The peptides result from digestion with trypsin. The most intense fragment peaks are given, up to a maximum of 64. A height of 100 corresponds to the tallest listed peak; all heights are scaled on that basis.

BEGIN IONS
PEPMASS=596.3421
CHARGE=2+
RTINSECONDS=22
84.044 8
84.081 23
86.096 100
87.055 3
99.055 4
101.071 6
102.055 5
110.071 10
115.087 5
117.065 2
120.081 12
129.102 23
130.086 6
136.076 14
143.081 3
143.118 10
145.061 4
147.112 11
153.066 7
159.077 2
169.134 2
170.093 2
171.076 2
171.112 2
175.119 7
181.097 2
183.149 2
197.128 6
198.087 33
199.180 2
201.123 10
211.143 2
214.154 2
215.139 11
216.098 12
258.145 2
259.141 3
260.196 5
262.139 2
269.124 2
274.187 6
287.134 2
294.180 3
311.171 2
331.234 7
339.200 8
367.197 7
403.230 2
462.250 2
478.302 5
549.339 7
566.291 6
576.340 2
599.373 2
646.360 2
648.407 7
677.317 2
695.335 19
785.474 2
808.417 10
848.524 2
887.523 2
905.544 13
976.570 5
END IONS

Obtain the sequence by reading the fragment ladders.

The precursor ion at m/z 596.3421 carries charge 2+, so its neutral mass is 1190.670 Da.

The y-ion series, read from the C-terminus, with a start of 19.018 (water plus a proton):
y1 147.112: +128.094 = K
y2 260.196: +113.084 = L/I
y3 331.234: +71.038 = A
y4 478.302: +147.068 = F
y5 549.339: +71.037 = A
y6 648.407: +99.068 = V
y8 848.524: +200.117 = a gap that may be L/I + S, or T + V (this step gives no order)
y9 905.544: +57.020 = G
Between the last y ion and the whole peptide (MH+): 286.13 = an open gap

With a proton (1.007) as the starting point, the b ladder from the N-terminus reads:
b2 145.061: +144.054 = a gap that may be G + S (this step gives no order)
b3 216.098: +71.037 = A
b4 287.134: +71.036 = A

Together the steps give [144.054 Da]AAG[200.117 Da]VAFALK, with each open stretch written as its mass. Any L could be I.

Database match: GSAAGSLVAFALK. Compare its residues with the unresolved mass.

The gap of 144.054 is GS, calculated 144.053.
The gap of 200.117 is SL, calculated 200.116.
Its calculated mass is 1190.666 Da, and the precursor gives 1190.670.

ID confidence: confident
Peak assignments: 147.11 = y(1), 260.20 = y(2), 331.23 = y(3), 478.30 = y(4), 549.34 = y(5), 648.41 = y(6), 848.52 = y(8), 905.54 = y(9), 145.06 = b(2), 216.10 = b(3), 287.13 = b(4), 129.10 = y(1)-18, 130.09 = y(1)-17, 198.09 = b(3)-18, 269.12 = b(4)-18, 117.07 = a(2), 259.14 = a(4), 115.09 = int(AA-28), 143.08 = int(AA), 143.12 = int(VA-28), 159.08 = int(SA), 171.11 = int(VA), 201.12 = int(SL), 258.15 = int(GSL), 84.08 = immonium K-17, 86.10 = immonium L/I, 120.08 = immonium F
Likely also present: QAALIEYEVR [z=2] - 175.12 = y(1), 274.19 = y(2), 403.23 = y(3), 566.29 = y(4), 695.34 = y(5), 808.42 = y(6)